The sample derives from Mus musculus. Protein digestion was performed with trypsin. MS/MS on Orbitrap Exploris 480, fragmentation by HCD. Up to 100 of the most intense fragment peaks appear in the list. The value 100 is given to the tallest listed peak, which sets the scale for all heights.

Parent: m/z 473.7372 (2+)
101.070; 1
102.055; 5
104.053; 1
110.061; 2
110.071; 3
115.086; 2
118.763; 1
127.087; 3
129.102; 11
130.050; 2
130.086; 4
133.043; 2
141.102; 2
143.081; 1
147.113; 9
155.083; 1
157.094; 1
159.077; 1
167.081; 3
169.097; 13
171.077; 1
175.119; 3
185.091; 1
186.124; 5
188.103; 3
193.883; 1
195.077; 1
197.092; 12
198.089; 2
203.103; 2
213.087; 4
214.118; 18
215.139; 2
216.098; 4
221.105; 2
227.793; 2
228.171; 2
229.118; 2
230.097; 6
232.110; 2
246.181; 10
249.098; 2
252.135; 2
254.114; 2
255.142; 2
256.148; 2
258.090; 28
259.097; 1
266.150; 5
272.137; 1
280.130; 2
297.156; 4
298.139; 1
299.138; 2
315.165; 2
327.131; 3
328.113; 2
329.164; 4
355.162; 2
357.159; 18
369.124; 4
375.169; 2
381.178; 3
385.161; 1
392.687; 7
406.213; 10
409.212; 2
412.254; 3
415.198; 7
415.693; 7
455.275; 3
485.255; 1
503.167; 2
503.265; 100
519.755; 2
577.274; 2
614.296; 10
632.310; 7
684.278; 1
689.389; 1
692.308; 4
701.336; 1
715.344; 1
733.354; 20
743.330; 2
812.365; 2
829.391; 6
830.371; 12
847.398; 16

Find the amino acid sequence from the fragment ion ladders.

The precursor is at m/z 473.7372, its charge is 2+, and its neutral mass is 945.460 Da.

y series, C-terminal residue first, counted from water plus a proton (19.018):
y1 147.113: +128.095 = K
y2 246.181: +99.068 = V
y3 406.213: +160.032 = C(+57.02)
y4 503.265: +97.052 = P
y5 632.310: +129.045 = E
y6 733.354: +101.044 = T
y7 847.398: +114.044 = N
The gap from the last y ion to the whole peptide (MH+) is 99.07, which corresponds to V

From the N-terminus, the b series, with one proton (1.007) as its origin:
b2 214.118: +213.111 = maybe G + R, or N + V; order not shown
b3 315.165: +101.047 = T

The assignment is VNTEPC(cam)VK, and calculation gives its mass as 945.459 Da.

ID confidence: 99%
Peak assignments:
ion	m/z
y1+	147.113
y2+	246.181
y3+	406.213
y4+	503.265
y4++	252.135
y5+	632.310
y6+	733.354
y7+	847.398
b2+	214.118
b3+	315.165
y1-H2O+	129.102
y1-NH3+	130.086
y2-H2O+	228.171
y4-H2O+	485.255
y5-H2O+	614.296
y6-H2O+	715.344
y7-H2O+	829.391
y7-NH3+	830.371
y7-H2O++	415.198
y7-NH3++	415.693
b2-NH3+	197.092
b3-H2O+	297.156
b3-NH3+	298.139
a2+	186.124
NT-CO internal	188.103
NT-H2O internal	198.089
NT internal	216.098
PC(cam)-CO internal	230.097
PC(cam) internal	258.090
PC(cam)V internal	357.159
imm. E	102.055
imm. C(cam)	133.043